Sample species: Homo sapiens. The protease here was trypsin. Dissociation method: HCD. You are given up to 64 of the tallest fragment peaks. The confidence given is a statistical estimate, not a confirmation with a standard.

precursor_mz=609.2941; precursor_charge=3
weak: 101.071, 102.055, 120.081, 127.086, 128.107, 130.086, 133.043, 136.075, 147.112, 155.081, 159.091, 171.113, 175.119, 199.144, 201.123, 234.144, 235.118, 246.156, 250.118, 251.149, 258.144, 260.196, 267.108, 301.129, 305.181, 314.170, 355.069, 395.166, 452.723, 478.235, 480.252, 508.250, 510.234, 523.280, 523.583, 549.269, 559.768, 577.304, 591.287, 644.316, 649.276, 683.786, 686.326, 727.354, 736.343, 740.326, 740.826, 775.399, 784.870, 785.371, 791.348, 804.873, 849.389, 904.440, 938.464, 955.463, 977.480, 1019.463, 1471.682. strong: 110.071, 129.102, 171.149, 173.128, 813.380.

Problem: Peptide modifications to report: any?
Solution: Yes, namely carbamidomethylation on C12.

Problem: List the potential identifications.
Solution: {"SIGPPEMHKYHC[Carbamidomethyl]ELK": "99%"}

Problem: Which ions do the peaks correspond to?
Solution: imm. E at 102.06; imm. H at 110.07; int. GP-CO at 127.09; y1-H2O at 129.10; y1-NH3 at 130.09; imm. C(cam) at 133.04; imm. Y at 136.08; y1 at 147.11; int. GP at 155.08; int. IG at 171.11; a2 at 173.13; b2 at 201.12; b3 at 258.14; y2 at 260.20; int. YH at 301.13; y12+++ at 523.58; y4 at 549.27; y5 at 686.33; y11++ at 736.34; y12++ at 784.87; y12++ iso1 at 785.37; y13-NH3++ at 804.87; y13++ at 813.38; b8 at 849.39; b9 at 977.48; y11 at 1471.68